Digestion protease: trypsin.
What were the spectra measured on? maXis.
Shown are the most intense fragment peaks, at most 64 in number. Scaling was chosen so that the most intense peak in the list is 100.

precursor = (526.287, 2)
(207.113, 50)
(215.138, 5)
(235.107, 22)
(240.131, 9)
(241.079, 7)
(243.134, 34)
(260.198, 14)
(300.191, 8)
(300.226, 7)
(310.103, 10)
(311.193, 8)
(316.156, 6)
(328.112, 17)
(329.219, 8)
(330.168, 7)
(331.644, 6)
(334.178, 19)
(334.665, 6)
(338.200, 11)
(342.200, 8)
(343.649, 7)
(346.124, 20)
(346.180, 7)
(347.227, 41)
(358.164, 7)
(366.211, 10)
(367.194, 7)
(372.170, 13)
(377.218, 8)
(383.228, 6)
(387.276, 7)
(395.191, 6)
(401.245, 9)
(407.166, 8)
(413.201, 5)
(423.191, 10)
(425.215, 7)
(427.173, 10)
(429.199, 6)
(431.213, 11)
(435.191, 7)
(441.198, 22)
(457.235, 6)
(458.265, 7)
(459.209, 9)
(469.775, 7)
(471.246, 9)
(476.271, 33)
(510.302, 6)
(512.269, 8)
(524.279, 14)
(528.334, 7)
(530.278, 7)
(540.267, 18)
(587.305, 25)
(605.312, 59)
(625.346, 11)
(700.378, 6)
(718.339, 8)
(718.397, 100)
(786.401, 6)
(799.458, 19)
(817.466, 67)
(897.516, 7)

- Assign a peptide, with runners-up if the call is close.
  SFVLEESLK [near certain, 99%]

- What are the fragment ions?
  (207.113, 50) a2+
(215.138, 5) int. LE-CO
(235.107, 22) b2+
(240.131, 9) unknown
(241.079, 7) unknown
(243.134, 34) int. LE
(260.198, 14) y2+
(300.191, 8) unknown
(300.226, 7) unknown
(310.103, 10) unknown
(311.193, 8) unknown
(316.156, 6) unknown
(328.112, 17) int. EES-H2O
(329.219, 8) y3-H2O+
(330.168, 7) int. ESL
(331.644, 6) unknown
(334.178, 19) b3+
(334.665, 6) unknown
(338.200, 11) unknown
(342.200, 8) int. VLE
(343.649, 7) unknown
(346.124, 20) int. EES
(346.180, 7) unknown
(347.227, 41) y3+
(358.164, 7) unknown
(366.211, 10) unknown
(367.194, 7) unknown
(372.170, 13) unknown
(377.218, 8) unknown
(383.228, 6) unknown
(387.276, 7) unknown
(395.191, 6) unknown
(401.245, 9) unknown
(407.166, 8) unknown
(413.201, 5) unknown
(423.191, 10) unknown
(425.215, 7) unknown
(427.173, 10) unknown
(429.199, 6) unknown
(431.213, 11) unknown
(435.191, 7) unknown
(441.198, 22) unknown
(457.235, 6) unknown
(458.265, 7) y4-H2O+
(459.209, 9) int. LEES
(469.775, 7) unknown
(471.246, 9) int. VLEE
(476.271, 33) y4+
(510.302, 6) unknown
(512.269, 8) unknown
(524.279, 14) unknown
(528.334, 7) unknown
(530.278, 7) unknown
(540.267, 18) unknown
(587.305, 25) y5-H2O+
(605.312, 59) y5+
(625.346, 11) unknown
(700.378, 6) unknown
(718.339, 8) unknown
(718.397, 100) y6+
(786.401, 6) unknown
(799.458, 19) y7-H2O+
(817.466, 67) y7+
(897.516, 7) unknown